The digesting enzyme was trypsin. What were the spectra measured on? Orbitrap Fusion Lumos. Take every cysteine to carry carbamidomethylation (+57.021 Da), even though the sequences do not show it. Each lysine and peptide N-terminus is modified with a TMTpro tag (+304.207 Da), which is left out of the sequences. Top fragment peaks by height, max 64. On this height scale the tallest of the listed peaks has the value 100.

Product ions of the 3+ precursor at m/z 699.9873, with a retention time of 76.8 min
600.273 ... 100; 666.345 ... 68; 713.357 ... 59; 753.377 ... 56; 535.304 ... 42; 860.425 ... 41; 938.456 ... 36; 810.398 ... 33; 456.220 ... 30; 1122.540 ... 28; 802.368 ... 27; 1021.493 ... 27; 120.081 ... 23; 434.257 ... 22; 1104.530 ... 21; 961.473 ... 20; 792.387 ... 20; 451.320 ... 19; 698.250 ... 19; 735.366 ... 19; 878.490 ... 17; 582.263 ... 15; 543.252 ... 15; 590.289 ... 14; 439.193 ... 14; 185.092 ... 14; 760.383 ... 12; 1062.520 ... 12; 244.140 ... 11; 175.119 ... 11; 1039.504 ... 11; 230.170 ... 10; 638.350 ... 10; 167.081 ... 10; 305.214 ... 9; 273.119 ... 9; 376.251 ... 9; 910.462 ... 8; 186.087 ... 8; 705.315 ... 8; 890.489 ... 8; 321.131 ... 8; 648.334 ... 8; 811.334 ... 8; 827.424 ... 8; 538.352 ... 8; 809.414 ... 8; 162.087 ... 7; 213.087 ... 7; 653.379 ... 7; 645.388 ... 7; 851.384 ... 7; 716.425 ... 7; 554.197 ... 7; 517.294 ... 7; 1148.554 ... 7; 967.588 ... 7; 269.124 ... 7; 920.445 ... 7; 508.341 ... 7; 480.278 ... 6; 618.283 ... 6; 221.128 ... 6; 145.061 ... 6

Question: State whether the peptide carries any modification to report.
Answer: Yes. To report: phosphorylation on S15.

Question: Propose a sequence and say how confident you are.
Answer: ETMSGQTTFLGSPDS(ph)R [secure, 98%]

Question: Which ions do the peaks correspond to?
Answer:
imm(F)	120.081
SG internal	145.061
SP-H2O internal	167.081
y(1)	175.119
SP internal	185.092
GQ internal	186.087
PD internal	213.087
y(2)-H3PO4	244.140
SGQ internal	273.119
tag ion	305.214
b(1)	434.257
y(4)-H3PO4	456.220
b(2)-H2O	517.294
b(2)	535.304
y(5)-H3PO4	543.252
y(4)	554.197
y(6)-H3PO4	600.273
a(3)	638.350
b(3)-H2O	648.334
b(3)	666.345
y(6)	698.250
y(7)-H3PO4	713.357
b(4)-H2O	735.366
b(4)	753.377
b(5)-H2O	792.387
b(5)	810.398
y(7)	811.334
y(8)-H3PO4	860.425
a(6)	910.462
b(6)-H2O	920.445
b(6)	938.456
y(9)-H3PO4	961.473
b(7)-H2O	1021.493
b(7)	1039.504
y(10)-H3PO4	1062.520
b(8)-H2O	1122.540

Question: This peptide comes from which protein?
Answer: Oxysterol-binding protein-related protein 5 (Osbpl5, Q9ER64), residues 735 to 750 (not unique: other genes encoding it, 1).

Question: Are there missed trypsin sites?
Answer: No missed sites.